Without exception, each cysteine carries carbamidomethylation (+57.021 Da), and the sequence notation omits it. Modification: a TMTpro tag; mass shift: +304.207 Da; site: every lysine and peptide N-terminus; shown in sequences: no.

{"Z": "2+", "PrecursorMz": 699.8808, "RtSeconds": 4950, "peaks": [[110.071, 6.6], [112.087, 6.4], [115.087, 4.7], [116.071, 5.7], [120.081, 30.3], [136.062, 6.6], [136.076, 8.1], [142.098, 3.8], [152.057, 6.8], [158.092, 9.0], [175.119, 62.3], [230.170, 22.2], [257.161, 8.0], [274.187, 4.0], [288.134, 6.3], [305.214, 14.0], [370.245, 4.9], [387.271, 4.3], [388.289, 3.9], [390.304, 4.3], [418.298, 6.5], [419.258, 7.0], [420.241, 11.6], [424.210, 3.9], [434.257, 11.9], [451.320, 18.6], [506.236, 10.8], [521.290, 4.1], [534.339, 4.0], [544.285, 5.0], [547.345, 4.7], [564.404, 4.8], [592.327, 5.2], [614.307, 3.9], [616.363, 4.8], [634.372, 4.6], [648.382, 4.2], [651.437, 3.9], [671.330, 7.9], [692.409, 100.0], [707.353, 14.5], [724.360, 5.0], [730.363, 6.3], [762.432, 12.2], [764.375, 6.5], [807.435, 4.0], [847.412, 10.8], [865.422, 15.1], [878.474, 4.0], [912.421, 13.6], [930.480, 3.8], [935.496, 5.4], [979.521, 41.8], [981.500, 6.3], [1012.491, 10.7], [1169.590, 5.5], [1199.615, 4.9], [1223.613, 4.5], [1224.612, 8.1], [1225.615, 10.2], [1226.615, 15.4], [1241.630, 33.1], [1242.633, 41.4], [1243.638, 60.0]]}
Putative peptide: DTADGTFLVR - 99%
Elemental formula: C55[13C]7H100N14[15N]2O20 | Monoisotopic mass: 1397.7475 Da | Error: -0.3 ppm | Bonds covered: 9 of 9 | Source protein: Phosphatidylinositol 3-kinase regulatory subunit alpha (PIK3R1, P27986) | Location: 349-358 | Residues the ladder does not order: none
Annotated peaks: 692.409 y6, 175.119 y1, 979.521 y9, 120.081 immonium F, 865.422 b6, 707.353 b4, 305.214 cleaved tag, 420.241 b1, 847.412 b6-H2O, 1012.491 b7, 158.092 y1-NH3, 257.161 y2-NH3, 764.375 b5, 112.087 immonium R-NH3, 592.327 b3, 370.245 y3-NH3, 387.271 y3, 521.290 b2, 274.187 y2, 807.435 y7, 878.474 y8, 534.339 y4

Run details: Sample from Homo sapiens. Protease used: trypsin. These are HCD spectra acquired on Orbitrap Exploris 480.